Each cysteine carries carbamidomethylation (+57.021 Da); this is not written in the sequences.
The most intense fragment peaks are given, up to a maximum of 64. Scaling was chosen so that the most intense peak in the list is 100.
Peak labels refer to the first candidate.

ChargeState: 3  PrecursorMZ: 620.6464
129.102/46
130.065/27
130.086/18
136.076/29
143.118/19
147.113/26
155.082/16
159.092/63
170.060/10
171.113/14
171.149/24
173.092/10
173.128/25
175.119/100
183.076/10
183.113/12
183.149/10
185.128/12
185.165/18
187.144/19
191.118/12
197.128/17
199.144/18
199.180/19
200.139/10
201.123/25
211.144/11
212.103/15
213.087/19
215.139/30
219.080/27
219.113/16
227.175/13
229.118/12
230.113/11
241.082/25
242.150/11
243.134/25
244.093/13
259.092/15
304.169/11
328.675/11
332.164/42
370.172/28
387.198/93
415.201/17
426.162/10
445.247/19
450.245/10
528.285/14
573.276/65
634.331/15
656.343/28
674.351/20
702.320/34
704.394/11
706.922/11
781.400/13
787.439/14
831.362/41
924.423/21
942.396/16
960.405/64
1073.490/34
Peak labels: 155.082 -> b2-CH4SO+ | 159.092 -> immonium W | 175.119 -> y1+ | 185.128 -> internal AL | 187.144 -> internal TL-CO | 197.128 -> internal TL-H2O | 199.180 -> internal LL-CO | 212.103 -> internal QT-H2O | 213.087 -> internal PD | 215.139 -> internal TL | 219.080 -> b2+ | 227.175 -> internal LL | 230.113 -> internal QT | 241.082 -> internal EE-H2O | 242.150 -> internal LQ | 243.134 -> internal IE | 259.092 -> internal EE | 304.169 -> a3+ | 332.164 -> b3+ | 370.172 -> y3-NH3+ | 387.198 -> y3+ | 445.247 -> b4+ | 573.276 -> y4+ | 656.343 -> b6-H2O+ | 674.351 -> b6+ | 702.320 -> y5+ | 787.439 -> b7+ | 831.362 -> y6+ | 942.396 -> y7-H2O+ | 960.405 -> y7+ | 1073.490 -> y8+
Candidates, best first:
1) M[+15.9949]ALLQTLIEEEWPDR: high
Calculated mass: 1858.9135 Da
Intensity explained: 63%
Bond coverage: 11 of 14
Protein: ATP-dependent RNA helicase RhlB (rhlB, B6EPA4)
Organism: Aliivibrio salmonicida
Precursor neutral mass: 1858.917 Da

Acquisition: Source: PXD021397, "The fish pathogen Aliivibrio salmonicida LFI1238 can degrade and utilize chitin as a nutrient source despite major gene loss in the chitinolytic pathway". Material from Aliivibrio salmonicida LFI1238 was analysed. Experimental condition: strain: LFI1238; medium: minimal medium with 1% beta-chitin as sole carbon source; time: mid-exponential phase. Proteins were cut into peptides with trypsin. Mass spectrometer: Q Exactive. Fragmentation method: HCD.